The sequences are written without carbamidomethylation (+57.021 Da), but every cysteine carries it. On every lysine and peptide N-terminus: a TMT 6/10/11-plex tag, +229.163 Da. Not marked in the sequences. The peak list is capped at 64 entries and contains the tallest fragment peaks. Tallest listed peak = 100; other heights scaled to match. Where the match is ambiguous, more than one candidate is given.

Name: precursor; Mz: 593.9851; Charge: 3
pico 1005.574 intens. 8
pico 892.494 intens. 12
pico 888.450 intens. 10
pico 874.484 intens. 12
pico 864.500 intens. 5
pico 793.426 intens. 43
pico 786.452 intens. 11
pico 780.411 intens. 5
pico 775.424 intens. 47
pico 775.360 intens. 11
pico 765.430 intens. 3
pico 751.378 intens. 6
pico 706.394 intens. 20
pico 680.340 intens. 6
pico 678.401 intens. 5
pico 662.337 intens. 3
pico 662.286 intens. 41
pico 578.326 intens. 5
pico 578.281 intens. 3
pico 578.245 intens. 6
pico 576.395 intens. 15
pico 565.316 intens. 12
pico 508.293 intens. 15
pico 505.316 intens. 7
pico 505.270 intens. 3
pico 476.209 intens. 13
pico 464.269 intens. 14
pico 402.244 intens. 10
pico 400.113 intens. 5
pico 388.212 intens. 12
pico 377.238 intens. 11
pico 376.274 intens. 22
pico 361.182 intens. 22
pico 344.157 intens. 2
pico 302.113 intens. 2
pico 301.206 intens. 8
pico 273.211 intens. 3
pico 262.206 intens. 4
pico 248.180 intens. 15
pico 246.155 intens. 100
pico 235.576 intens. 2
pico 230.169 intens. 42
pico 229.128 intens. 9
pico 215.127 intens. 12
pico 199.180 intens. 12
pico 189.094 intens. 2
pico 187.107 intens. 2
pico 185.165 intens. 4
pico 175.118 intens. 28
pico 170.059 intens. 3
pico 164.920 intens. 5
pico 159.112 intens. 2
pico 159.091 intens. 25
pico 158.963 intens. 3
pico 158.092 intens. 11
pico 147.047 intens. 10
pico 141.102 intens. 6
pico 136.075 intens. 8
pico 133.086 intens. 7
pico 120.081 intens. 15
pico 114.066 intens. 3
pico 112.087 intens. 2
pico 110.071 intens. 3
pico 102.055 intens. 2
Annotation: 102.055 is imm(E), 112.087 is imm(R-NH3), 120.081 is imm(F), 158.092 is y1-NH3, 159.091 is imm(W), 159.112 is internal-SV-CO, 175.118 is y1, 187.107 is internal-SV, 229.128 is y2-NH3, 230.169 is cleaved tag, 246.155 is y2, 302.113 is internal-WD, 344.157 is y3-NH3, 361.182 is y3, 377.238 is b1, 464.269 is b2, 476.209 is y4, 565.316 is a3, 662.286 is y5, 678.401 is a4, 706.394 is b4, 765.430 is a5, 793.426 is b5, 864.500 is a6, 874.484 is b6-H2O, 888.450 is y7, 892.494 is b6, 1005.574 is b7
First choice: FSEISVLIWDDAR
Probability: 99%
Mods: only the fixed ones
Calculated mass: 1778.9406 Da
Precursor mass error: -4.0 ppm
Cleavages seen: 11 of 12
Source protein: WD repeat domain phosphoinositide-interacting protein 4 (Wdr45, Q91VM3)
Protein positions: 74-86
Organism: Mus musculus
Neutral mass: 1778.933 Da

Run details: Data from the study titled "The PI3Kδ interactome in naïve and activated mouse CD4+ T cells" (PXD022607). Organism of origin: Mus musculus. Experimental condition: material: CD4+ T cell blasts; extract: streptavidin affinity purification; mixed: p110δ-AviTag vs control pull-down, unstimulated vs TCR-stimulated. Digestion of the proteins employed trypsin. Instrument: Q Exactive Plus; fragmentation: HCD.